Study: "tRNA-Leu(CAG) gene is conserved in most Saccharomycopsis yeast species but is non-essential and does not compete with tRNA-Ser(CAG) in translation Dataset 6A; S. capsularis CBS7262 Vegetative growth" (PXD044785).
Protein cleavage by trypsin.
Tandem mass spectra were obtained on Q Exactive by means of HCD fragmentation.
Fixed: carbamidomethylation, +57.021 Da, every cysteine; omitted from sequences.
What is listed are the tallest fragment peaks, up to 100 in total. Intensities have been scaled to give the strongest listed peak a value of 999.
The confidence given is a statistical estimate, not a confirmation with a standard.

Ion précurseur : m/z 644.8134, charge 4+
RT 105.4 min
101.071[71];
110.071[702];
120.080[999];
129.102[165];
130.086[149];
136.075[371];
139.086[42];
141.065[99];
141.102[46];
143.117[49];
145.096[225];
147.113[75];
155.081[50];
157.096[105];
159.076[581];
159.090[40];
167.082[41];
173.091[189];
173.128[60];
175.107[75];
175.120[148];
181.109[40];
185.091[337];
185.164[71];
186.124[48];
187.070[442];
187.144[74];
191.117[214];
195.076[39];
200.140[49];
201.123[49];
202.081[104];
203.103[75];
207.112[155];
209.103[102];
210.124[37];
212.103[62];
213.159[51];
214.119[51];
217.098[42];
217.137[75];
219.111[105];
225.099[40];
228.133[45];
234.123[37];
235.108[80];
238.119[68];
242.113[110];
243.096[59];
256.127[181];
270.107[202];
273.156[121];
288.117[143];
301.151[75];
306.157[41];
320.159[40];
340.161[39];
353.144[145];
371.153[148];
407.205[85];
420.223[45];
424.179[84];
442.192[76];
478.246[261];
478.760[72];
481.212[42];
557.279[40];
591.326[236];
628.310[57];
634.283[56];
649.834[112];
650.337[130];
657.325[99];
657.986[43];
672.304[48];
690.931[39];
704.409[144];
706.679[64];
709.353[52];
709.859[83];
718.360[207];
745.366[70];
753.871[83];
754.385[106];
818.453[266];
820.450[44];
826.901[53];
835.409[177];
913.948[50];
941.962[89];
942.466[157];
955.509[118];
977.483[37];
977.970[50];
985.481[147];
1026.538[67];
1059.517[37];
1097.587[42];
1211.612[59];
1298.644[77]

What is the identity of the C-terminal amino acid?
Arginine (R)

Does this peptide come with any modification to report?
No, nothing to report.

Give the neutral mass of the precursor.
Take the m/z, subtract 1.00728, multiply what remains by 4, and you get 2575.224 Da.

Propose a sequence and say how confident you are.
DATTAFSGGVYAHSNAAHNLLATMR
Confidence: 0.99

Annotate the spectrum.
175.120 is y1 +R, 306.157 is y2 +M, 407.205 is y3 +T, 478.246 is y4 +A, 591.326 is y5 +L, 704.409 is y6 +L, 818.453 is y7 +N, 955.509 is y8 +H, 1026.538 is y9 +A, 1097.587 is y10 +A, 1211.612 is y11 +N, 1298.644 is y12 +S, 649.834 is y12²⁺, 718.360 is y13²⁺ +H, 753.871 is y14²⁺ +A, 835.409 is y15²⁺ +Y, 557.279 is y15³⁺, 941.962 is y18²⁺ +GGV, 628.310 is y18³⁺, 985.481 is y19²⁺ +S, 657.325 is y19³⁺, 187.070 is b2 +DA, 288.117 is b3 +T, 709.353 is y13-H2O²⁺, 709.859 is y13-NH3²⁺, 745.366 is y14-NH3²⁺, 826.901 is y15-NH3²⁺, 270.107 is b3-H2O, 371.153 is b4-H2O, 442.192 is b5-H2O, 159.076 is a2, 129.102 is int. GV-CO, 145.096 is int. AT-CO, 155.081 is int. AT-H2O, 157.096 is int. GV, 173.091 is int. AT, 175.107 is int. TT-CO, 181.109 is int. AH-CO, 185.091 is int. TT-H2O, 191.117 is int. AF-CO, 200.140 is int. NL-CO, 202.081 is int. SN, 203.103 is int. TT, 207.112 is int. FS-CO, 209.103 is int. AH, 214.119 is int. GGV, 217.098 is int. FS-H2O, 219.111 is int. AF, 225.099 is int. HS, 228.133 is int. NL, 235.108 is int. FS, 301.151 is int. SGGV, 320.159 is int. TAF, 110.071 is immonium H, 120.080 is immonium F, 136.075 is immonium Y, 650.337 is y12²⁺ M+1, 942.466 is y18²⁺ M+1

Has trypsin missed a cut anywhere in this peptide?
No site was missed.